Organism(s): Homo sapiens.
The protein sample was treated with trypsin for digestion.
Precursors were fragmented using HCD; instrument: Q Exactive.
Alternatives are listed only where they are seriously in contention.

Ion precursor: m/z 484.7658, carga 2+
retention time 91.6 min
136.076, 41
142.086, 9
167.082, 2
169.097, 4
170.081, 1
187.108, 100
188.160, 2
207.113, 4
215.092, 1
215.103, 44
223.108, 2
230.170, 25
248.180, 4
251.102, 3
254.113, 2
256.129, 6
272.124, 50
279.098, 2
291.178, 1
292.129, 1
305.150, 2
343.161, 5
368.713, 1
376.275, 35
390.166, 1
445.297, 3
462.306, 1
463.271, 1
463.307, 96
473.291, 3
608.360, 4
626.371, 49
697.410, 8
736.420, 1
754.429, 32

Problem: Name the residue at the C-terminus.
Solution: Lysine [K].

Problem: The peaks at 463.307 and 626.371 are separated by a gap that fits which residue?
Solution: The spacing of 163.064 matches tyrosine (Y), whose residue mass is 163.063.

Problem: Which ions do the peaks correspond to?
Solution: 136.076: imm. Y; 187.108: a(2); 215.103: b(2); 223.108: internal YS-CO; 230.170: whole tag; 251.102: internal YS; 254.113: b(3)-H2O; 272.124: b(3); 292.129: internal GAY; 343.161: b(4); 368.713: y(5)-H2O(2+); 376.275: y(1); 445.297: y(2)-H2O; 463.307: y(2); 608.360: y(3)-H2O; 626.371: y(3); 697.410: y(4); 736.420: y(5)-H2O; 754.429: y(5)

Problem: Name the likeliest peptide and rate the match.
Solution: DVGAYSK[+229.1629]
ID confidence: 98%

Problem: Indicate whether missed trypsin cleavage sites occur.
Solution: None.

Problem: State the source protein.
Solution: Plectin (PLEC, Q15149), residues 4564 to 4570.

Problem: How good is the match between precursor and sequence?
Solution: The computed m/z is 484.7662; the error is therefore -0.7 ppm.

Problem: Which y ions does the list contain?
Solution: y1, y2, y3, y4 and y5.